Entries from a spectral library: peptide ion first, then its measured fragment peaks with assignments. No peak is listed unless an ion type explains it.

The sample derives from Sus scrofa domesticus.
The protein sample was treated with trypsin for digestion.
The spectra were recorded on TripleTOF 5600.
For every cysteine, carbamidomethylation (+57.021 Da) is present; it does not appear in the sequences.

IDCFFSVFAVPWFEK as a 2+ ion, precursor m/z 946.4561
120.081 (48) immonium F
229.118 (80) b2
256.142 (56) int PW-CO
276.065 (72) int DC
284.141 (97) int PW
361.159 (56) a3
389.153 (138) b3
423.224 (201) y3
455.172 (88) int CFF
536.223 (49) b4
560.250 (141) int PWFE
609.312 (104) y4
688.345 (72) y5-H2O
706.353 (1000) y5
752.303 (41) b6-H2O
805.425 (104) y6
876.453 (147) y7
998.435 (44) b8-H2O
1023.524 (293) y8
1122.596 (109) y9
1168.569 (56) b10-H2O
1209.632 (233) y10
1356.696 (139) y11
Certainty: 99%

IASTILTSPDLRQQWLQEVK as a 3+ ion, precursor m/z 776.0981
147.110 (157) y1
355.200 (258) b4-H2O
373.213 (157) b4
468.288 (205) b5-H2O
664.375 (157) y10++
802.437 (157) y6
813.934 (416) y13++
1071.575 (616) y18++
1327.730 (157) y10
1727.911 (640) y14
1840.990 (1000) y15
1954.088 (340) y16
2055.129 (158) y17
2213.177 (218) y19
Certainty: 99%

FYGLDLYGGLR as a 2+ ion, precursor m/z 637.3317
120.079 (71) immonium F
136.074 (135) immonium Y
175.119 (39) y1
283.144 (263) a2
311.137 (141) b2
345.224 (104) y3
368.159 (109) b3
402.243 (67) y4
565.309 (167) y5
678.391 (181) y6
793.425 (297) y7
906.500 (103) y8
963.525 (1000) y9
1126.594 (157) y10
Certainty: 99%